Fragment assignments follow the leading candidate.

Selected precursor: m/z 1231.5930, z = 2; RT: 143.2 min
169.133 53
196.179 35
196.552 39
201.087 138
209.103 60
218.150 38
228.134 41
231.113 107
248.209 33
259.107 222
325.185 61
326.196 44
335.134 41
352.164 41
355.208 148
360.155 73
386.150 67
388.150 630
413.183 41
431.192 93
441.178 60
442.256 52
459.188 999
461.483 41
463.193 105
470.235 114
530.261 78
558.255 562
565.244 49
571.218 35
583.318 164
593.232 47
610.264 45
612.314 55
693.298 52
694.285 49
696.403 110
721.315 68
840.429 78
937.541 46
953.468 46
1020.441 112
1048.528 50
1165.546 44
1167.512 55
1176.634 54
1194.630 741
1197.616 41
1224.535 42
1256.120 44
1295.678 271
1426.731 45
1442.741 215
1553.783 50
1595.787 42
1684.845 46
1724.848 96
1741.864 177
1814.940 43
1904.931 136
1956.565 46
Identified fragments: 201.087 int EA, 209.103 int HA, 218.150 y2, 231.113 a2, 259.107 b2, 335.134 int YGN, 355.208 y3, 360.155 a3, 386.150 int PC(cam)Q, 388.150 b3, 431.192 a4, 441.178 b4-18, 459.188 b4, 463.193 int YGNQ, 470.235 y4, 530.261 a5, 558.255 b5, 583.318 y5, 612.314 int PC(cam)QLL, 696.403 y6, 721.315 b6, 937.541 y8, 1020.441 b9, 1167.512 b10, 1194.630 y10, 1295.678 y11, 1442.741 y12, 1553.783 y13-17, 1684.845 y14, 1724.848 y15-17, 1741.864 y15, 1904.931 y16
Likeliest peptide: (pyro)-QFEAVYGNQFTPC(cam)QLLLDHAK - firm, 99%
Theoretical neutral mass: 2461.1736 Da | Error: -0.9 ppm | Matched intensity: 81% | Bond coverage: 15 of 20 | Species: Sparus aurata | Neutral mass: 2461.171 Da | Stretches of unproven order: Q1-F2, N8-Q9, P12-C13, Q14-L15, A20-K21

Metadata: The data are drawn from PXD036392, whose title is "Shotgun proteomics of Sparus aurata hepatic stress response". The biological material was derived from Sparus aurata. Sample conditions: material: liver; trial: net handling; time: 45 days. Digestion was done with trypsin. Analysis was carried out on Q Exactive.